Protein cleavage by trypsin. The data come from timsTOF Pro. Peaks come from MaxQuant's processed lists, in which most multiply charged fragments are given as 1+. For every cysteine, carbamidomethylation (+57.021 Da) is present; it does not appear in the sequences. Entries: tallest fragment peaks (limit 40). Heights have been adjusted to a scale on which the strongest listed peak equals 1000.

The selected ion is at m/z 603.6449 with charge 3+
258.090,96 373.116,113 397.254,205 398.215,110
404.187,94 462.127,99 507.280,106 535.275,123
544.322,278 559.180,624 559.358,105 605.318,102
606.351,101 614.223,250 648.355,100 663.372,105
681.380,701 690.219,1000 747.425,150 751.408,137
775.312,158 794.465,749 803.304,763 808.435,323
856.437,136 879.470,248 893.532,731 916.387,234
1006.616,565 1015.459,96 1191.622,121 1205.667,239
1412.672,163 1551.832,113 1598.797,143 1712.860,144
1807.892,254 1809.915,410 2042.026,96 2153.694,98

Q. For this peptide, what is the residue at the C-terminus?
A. Lysine (K)

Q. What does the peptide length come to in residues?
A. The peptide has 15 residues.

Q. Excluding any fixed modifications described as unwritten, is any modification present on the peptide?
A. The answer is no.

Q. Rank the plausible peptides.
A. PCDGEMIIVLHFHLK
Confidence in the match: 0.99
Next best: none

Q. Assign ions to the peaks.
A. b2 at 258.090 | b3 at 373.116 | y3 at 397.254 | LHF internal at 398.215 | CDGE internal at 462.127 | LHFH internal at 535.275 | y4 at 544.322 | b5 at 559.180 | y5 at 681.380 | b6 at 690.219 | a7 at 775.312 | y6 at 794.465 | b7 at 803.304 | y14 2+ at 856.437 | y7 at 893.532 | b8 at 916.387 | y8 at 1006.616 | b9 at 1015.459 | b12 at 1412.672 | y13 at 1551.832

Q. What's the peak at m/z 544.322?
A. Assignment for m/z 544.322: y4, i.e. the last 4 residues (FHLK), charge 1+.